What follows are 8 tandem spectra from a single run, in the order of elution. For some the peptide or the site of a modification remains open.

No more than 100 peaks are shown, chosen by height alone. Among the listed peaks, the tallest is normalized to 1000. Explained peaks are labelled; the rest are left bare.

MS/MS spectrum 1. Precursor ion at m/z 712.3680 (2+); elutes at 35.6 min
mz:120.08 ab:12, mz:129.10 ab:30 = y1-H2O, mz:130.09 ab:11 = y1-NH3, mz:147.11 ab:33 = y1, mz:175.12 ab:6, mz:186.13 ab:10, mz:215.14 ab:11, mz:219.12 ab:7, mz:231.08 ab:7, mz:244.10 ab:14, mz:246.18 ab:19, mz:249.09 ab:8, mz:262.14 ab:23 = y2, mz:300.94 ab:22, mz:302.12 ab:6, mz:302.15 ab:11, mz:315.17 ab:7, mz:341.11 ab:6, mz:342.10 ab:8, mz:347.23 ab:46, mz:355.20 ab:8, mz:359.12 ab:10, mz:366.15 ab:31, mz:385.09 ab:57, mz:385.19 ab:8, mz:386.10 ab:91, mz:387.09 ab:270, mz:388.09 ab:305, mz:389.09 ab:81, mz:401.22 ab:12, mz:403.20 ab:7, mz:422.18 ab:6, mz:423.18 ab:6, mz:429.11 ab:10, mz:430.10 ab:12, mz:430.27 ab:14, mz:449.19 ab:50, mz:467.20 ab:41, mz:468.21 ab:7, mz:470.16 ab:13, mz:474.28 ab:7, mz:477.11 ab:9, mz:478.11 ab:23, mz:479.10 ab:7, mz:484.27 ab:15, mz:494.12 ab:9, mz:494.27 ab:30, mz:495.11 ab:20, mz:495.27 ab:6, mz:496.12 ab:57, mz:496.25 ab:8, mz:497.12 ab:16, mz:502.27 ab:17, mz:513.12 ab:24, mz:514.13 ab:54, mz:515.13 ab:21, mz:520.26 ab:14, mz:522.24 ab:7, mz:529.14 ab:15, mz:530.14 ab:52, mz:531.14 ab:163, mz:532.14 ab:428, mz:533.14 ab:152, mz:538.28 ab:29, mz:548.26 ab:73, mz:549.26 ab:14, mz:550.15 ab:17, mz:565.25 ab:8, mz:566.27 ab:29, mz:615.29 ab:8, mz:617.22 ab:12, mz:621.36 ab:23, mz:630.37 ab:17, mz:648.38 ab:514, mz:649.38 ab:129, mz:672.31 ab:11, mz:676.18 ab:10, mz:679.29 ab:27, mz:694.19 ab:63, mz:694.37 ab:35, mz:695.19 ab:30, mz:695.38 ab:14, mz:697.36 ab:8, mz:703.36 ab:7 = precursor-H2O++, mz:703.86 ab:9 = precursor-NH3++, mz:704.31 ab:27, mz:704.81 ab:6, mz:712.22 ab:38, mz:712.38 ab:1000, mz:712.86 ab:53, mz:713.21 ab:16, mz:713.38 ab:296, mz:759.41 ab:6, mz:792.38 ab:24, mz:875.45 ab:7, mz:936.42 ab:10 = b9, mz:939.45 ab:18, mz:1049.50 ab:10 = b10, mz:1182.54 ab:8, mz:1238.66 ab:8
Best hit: E(-h2o)LTSEDHAALIDK, outside chance, 30%
Observed mass: 1422.721 Da

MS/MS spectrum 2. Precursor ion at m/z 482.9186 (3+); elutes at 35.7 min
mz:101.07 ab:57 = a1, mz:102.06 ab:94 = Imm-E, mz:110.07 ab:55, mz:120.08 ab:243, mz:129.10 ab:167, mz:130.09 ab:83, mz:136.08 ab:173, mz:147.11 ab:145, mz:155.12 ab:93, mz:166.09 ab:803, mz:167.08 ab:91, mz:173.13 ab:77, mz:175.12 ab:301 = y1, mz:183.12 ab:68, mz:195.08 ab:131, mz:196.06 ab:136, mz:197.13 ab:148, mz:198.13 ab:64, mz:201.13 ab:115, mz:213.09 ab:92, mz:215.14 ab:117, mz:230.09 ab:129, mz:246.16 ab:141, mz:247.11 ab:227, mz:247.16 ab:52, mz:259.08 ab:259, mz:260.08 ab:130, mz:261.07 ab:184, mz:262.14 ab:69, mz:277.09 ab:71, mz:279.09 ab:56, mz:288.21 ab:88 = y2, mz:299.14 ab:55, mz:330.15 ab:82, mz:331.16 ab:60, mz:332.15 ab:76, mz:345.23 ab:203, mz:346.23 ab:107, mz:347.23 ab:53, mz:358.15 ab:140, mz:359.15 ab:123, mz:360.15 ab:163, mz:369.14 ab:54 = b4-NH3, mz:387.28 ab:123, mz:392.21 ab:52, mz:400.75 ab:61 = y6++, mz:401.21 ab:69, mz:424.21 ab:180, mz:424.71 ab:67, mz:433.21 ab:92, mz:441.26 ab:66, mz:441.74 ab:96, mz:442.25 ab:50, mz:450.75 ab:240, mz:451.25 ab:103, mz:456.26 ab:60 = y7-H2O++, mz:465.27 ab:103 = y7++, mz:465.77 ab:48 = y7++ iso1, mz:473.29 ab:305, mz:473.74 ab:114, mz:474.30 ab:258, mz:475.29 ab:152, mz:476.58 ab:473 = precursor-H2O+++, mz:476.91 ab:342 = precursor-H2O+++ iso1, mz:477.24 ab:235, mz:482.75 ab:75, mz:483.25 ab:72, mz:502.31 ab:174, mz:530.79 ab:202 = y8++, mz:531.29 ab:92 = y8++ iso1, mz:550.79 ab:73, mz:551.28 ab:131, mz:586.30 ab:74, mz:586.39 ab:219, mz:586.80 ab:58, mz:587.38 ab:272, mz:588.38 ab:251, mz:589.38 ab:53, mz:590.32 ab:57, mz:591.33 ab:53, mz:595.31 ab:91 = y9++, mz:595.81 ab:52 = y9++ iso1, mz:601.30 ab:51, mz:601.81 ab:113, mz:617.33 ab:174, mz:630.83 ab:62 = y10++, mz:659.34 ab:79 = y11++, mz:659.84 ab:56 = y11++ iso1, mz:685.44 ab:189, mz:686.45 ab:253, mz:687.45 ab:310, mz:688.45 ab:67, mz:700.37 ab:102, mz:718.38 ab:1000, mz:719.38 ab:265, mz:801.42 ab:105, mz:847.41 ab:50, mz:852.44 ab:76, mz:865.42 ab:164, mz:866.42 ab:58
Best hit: QGAEMERNELLR with an M+1 precursor, probable, 90%
PTMs: none; Protein match: UvrABC system protein B (uvrB, A0AAW9JXL0); Organism: Carnobacterium maltaromaticum; Observed mass: 1445.734 Da (M+1 peak)

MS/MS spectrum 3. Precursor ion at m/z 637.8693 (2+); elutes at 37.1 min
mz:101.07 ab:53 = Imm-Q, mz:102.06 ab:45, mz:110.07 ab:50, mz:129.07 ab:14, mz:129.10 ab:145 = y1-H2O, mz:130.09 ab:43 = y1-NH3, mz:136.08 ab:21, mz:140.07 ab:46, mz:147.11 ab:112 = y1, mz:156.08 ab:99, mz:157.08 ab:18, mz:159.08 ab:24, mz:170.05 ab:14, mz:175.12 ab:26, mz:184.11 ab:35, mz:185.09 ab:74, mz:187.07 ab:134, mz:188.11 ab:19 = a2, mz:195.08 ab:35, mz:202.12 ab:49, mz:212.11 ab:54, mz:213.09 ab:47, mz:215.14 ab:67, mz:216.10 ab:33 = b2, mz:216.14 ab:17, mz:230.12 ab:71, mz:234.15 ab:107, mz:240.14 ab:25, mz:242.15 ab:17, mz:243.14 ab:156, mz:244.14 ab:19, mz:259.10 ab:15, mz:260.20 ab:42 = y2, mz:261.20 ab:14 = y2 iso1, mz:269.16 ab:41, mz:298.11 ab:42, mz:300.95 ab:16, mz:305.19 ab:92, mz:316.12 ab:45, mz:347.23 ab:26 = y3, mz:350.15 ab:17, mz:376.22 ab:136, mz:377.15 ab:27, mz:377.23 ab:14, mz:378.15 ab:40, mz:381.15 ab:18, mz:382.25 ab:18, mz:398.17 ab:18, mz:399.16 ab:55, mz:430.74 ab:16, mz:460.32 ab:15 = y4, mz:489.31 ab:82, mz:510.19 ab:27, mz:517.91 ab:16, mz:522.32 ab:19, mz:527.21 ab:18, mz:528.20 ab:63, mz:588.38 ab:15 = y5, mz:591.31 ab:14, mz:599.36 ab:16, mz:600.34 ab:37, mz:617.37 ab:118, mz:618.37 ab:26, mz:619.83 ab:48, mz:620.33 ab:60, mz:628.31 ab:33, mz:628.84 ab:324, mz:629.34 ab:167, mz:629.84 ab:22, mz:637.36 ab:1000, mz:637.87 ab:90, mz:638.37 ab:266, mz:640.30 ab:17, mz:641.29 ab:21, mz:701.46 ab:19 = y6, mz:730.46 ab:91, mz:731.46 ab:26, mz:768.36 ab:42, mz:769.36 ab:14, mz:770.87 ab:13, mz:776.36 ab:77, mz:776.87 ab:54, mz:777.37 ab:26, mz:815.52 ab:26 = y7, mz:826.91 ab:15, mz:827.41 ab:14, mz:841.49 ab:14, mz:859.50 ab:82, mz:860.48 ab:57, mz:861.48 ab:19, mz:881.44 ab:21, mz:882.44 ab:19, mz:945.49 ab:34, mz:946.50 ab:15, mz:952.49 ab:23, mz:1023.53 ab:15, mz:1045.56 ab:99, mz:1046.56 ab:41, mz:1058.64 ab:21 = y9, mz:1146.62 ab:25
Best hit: NTDKNIQLSLK with an M+1 precursor, secure, 98%
PTMs: none; Protein match: Uncharacterized protein (RAK27_06200, A0AAW9K7H6); Organism: Carnobacterium maltaromaticum; Observed mass: 1273.724 Da (M+1 peak)

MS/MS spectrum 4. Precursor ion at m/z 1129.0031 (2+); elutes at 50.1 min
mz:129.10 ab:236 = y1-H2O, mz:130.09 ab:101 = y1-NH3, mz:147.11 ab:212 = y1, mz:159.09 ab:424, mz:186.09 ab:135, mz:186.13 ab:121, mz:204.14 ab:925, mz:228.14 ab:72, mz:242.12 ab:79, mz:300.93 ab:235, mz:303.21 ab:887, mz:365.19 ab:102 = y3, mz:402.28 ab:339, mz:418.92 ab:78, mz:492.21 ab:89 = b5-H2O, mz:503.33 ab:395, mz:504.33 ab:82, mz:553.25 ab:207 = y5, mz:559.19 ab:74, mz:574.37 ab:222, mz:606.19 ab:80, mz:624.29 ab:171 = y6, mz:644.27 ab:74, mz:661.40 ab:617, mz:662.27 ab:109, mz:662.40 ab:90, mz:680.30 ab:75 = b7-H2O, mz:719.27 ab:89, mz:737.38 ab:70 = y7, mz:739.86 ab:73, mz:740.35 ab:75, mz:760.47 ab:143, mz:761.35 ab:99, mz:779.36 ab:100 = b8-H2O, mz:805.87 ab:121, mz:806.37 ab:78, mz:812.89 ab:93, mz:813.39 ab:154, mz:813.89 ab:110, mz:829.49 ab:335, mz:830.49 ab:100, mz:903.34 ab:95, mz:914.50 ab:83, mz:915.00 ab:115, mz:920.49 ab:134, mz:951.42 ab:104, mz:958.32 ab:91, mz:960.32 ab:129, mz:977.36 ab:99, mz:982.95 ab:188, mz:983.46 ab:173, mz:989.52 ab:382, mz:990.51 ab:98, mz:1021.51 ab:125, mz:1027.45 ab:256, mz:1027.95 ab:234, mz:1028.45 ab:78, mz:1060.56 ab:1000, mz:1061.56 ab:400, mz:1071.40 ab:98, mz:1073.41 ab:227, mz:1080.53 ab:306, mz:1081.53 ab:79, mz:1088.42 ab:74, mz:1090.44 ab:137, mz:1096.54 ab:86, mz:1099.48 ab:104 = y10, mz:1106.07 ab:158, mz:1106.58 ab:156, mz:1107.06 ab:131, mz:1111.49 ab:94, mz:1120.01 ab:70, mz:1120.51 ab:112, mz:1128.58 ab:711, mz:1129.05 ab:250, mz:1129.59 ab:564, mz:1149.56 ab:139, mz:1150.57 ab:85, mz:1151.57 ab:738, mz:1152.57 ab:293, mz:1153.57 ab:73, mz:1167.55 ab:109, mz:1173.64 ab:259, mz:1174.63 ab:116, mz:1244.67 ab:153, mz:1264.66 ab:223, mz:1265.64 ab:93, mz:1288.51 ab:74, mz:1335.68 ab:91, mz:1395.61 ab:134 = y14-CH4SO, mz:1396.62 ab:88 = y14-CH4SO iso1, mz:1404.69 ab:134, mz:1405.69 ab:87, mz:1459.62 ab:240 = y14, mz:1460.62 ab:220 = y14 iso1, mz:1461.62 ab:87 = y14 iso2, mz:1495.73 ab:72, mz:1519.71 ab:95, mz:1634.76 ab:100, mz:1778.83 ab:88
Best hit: SYTGTSTVGSSEAC(cam)MLAGMAM(ox)K with an M+1 precursor, favoured, 80%; SYTGTSTVGSSEAC(cam)MLAGM(ox)AMK with an M+1 precursor, outside chance, 10%
Protein match: Glutamate decarboxylase (RAK27_01765, A0AAW9K1S3); Organism: Carnobacterium maltaromaticum; Observed mass: 2255.992 Da (M+1 peak)

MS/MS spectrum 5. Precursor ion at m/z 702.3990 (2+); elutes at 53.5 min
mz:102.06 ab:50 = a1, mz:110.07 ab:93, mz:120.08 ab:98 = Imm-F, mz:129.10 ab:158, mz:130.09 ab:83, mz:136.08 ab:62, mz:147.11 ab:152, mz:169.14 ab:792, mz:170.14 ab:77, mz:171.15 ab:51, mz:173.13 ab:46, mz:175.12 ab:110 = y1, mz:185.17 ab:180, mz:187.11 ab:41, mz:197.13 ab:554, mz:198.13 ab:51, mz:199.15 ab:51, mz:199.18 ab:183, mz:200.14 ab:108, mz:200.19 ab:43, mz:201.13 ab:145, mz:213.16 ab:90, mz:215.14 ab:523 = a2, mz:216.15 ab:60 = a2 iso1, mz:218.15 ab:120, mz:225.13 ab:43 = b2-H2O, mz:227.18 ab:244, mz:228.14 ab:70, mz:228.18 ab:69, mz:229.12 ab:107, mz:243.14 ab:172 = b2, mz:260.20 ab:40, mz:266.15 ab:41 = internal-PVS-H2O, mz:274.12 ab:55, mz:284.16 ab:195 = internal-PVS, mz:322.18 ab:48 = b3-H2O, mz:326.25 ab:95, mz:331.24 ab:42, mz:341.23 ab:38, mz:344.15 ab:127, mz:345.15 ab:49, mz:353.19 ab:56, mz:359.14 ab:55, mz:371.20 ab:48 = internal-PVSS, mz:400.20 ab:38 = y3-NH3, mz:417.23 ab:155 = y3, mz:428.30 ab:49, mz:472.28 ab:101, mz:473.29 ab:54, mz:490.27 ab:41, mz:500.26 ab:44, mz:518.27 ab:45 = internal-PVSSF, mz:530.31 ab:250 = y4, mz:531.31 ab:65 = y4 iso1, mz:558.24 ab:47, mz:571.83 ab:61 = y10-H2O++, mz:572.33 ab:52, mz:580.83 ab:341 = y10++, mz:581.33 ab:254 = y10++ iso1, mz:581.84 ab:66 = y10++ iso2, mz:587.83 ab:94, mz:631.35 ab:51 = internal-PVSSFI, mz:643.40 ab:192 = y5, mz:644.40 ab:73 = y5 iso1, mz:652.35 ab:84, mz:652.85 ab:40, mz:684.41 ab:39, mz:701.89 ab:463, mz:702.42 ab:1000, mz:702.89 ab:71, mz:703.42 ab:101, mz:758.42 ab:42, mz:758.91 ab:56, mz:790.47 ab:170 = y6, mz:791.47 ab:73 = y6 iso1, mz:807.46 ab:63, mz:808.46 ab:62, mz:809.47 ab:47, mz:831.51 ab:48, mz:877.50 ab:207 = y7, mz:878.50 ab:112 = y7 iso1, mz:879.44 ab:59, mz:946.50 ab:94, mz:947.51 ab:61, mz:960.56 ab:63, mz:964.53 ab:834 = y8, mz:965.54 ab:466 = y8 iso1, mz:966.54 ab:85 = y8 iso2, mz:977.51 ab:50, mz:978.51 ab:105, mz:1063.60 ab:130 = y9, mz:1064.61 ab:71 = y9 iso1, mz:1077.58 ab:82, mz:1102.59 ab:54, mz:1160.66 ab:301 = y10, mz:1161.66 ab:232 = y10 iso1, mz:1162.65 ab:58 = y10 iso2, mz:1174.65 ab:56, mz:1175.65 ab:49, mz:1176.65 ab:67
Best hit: EIPVSSFIINQR with an M+1 precursor, secure, 99%
PTMs: none; Protein match: Rrf2 family transcriptional regulator (RAK27_01970, A0AAW9K538); Organism: Carnobacterium maltaromaticum; Observed mass: 1402.783 Da (M+1 peak)

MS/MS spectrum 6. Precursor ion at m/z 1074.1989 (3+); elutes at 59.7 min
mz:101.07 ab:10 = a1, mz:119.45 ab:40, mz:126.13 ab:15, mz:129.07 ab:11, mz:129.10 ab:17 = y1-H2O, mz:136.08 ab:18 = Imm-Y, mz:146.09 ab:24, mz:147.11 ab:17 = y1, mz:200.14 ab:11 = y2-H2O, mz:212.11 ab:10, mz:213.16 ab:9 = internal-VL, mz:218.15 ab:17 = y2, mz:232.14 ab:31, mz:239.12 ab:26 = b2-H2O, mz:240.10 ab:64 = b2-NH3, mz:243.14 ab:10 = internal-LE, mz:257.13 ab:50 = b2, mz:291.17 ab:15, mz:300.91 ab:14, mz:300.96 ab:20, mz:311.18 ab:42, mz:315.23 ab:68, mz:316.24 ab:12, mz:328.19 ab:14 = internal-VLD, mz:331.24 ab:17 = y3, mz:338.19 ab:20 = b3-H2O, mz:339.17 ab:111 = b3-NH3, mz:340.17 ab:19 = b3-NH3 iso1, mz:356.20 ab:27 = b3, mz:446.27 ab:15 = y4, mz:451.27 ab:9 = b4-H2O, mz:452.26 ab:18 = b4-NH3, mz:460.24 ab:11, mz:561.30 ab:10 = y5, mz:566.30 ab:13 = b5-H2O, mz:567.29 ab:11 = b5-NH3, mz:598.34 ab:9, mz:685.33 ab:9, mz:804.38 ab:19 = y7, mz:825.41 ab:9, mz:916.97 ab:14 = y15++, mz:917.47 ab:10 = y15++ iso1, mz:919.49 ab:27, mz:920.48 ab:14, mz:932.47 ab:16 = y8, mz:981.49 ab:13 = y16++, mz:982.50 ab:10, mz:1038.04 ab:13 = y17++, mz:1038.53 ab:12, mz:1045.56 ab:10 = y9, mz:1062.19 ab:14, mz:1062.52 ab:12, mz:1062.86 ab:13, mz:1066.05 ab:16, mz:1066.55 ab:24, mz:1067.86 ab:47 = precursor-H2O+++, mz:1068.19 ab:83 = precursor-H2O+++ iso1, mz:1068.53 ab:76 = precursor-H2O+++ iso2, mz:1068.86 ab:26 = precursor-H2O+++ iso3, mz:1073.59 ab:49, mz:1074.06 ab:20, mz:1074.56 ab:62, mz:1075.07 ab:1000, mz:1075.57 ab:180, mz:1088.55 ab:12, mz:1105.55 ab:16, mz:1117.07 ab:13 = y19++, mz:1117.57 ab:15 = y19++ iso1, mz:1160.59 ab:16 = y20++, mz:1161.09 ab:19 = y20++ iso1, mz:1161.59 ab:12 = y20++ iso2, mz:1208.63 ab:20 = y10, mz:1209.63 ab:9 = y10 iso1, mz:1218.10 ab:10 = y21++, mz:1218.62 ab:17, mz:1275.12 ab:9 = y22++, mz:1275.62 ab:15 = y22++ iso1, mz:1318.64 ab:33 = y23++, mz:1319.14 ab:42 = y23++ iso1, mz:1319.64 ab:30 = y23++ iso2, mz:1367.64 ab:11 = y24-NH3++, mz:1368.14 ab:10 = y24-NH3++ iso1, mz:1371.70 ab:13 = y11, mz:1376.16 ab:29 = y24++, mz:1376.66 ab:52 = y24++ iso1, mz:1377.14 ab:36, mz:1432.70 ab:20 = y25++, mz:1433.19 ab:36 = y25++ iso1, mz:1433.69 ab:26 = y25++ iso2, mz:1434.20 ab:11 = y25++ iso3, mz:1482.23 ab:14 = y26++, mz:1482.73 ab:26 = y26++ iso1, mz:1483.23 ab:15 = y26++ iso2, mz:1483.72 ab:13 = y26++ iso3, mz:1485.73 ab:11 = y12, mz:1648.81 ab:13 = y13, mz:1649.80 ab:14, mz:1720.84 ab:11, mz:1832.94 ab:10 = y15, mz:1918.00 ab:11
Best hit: QQVLDSNDSSALELAYNYYLKNEDDLAK with an M+1 precursor, secure, 99%
PTMs: none; Protein match: Type III restriction-modification system DNA endonuclease res (hsdR, A0A1Z5AXF8); Organism: Carnobacterium maltaromaticum; Observed mass: 3219.575 Da (M+1 peak)

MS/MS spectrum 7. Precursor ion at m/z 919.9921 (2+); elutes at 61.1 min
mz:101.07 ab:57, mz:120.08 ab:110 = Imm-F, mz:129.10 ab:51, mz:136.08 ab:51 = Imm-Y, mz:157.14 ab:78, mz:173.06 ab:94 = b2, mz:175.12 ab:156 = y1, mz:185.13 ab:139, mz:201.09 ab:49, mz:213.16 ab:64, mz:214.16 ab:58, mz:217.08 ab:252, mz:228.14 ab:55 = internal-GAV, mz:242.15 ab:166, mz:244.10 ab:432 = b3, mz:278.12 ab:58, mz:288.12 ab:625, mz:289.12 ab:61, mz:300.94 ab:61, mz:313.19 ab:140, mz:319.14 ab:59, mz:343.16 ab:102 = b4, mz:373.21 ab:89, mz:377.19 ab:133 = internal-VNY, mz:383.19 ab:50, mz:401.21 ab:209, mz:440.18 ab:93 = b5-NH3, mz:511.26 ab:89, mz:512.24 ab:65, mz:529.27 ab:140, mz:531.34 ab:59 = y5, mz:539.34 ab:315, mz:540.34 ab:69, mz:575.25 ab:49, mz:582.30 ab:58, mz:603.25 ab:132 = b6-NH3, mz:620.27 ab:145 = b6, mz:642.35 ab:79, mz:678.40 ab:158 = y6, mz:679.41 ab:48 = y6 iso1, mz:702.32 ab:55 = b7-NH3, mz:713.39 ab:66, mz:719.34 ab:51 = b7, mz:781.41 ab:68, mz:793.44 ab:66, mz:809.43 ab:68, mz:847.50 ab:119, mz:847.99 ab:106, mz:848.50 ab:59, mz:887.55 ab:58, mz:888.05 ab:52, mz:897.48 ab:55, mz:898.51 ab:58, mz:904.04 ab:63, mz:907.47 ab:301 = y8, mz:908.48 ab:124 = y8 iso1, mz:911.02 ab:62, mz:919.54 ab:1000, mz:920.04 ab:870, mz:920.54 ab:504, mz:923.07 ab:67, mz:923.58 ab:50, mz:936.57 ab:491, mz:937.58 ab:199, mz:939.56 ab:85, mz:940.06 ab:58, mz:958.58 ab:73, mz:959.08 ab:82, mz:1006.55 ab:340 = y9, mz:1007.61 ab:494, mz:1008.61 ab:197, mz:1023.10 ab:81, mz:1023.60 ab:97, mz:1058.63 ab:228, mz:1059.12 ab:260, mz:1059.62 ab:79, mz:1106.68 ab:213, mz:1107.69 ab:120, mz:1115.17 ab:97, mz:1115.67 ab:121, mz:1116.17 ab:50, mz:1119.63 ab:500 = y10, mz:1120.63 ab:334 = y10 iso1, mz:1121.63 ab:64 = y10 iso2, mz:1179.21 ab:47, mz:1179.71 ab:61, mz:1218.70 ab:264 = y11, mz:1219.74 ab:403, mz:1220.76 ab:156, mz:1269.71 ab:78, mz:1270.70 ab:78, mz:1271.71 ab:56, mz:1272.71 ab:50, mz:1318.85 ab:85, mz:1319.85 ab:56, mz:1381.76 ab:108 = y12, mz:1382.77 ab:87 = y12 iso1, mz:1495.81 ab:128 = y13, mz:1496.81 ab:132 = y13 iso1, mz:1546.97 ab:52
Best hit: DGAVNYVLVNDFGSVIR with an M+1 precursor, secure, 99%
PTMs: none; Protein match: Transporter (RAK27_06605, A0AAW9JUR0); Organism: Carnobacterium maltaromaticum; Observed mass: 1837.970 Da (M+1 peak)

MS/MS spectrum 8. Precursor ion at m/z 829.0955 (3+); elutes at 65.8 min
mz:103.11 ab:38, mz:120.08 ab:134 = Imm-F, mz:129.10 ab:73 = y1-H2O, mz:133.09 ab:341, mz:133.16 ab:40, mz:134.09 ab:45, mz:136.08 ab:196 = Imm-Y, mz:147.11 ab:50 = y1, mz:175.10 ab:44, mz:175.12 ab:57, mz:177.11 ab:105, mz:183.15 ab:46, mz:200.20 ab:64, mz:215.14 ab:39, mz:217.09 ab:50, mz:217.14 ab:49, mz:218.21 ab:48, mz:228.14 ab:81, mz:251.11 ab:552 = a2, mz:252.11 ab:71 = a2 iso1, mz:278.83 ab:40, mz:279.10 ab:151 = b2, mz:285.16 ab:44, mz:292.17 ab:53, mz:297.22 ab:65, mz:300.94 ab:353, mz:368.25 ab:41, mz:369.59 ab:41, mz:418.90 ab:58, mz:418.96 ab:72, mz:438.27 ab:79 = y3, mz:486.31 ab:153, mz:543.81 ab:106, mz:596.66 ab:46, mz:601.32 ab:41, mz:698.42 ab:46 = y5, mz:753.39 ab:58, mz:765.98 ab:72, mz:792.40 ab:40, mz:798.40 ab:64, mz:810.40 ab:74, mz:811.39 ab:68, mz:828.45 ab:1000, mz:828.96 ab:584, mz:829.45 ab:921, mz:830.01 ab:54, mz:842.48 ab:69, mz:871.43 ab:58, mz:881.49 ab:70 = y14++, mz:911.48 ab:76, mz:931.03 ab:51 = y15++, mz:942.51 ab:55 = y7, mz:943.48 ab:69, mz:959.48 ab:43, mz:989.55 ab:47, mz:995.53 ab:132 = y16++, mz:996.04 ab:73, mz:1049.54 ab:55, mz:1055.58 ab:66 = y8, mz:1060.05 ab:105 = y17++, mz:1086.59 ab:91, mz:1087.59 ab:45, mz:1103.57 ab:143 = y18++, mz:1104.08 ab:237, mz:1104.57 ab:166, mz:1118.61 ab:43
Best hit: DYSEEVLDHIEVIEDFIYKK with an M+1 precursor, secure, 99%
PTMs: none; Protein match: Uncharacterized protein (RAK27_07715, A0AAW9K102); Organism: Carnobacterium maltaromaticum; Observed mass: 2484.265 Da (M+1 peak)

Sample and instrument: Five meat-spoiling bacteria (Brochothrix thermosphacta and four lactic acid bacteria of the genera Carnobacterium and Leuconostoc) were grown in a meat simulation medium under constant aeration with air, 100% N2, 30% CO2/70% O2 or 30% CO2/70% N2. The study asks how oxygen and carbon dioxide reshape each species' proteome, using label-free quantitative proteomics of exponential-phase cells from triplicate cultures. Sample details: material: bacterial cells; medium: meat simulation medium; time: exponential growth phase. Cleaved with trypsin. Fragmentation: HCD; instrument: Q Exactive HF-X.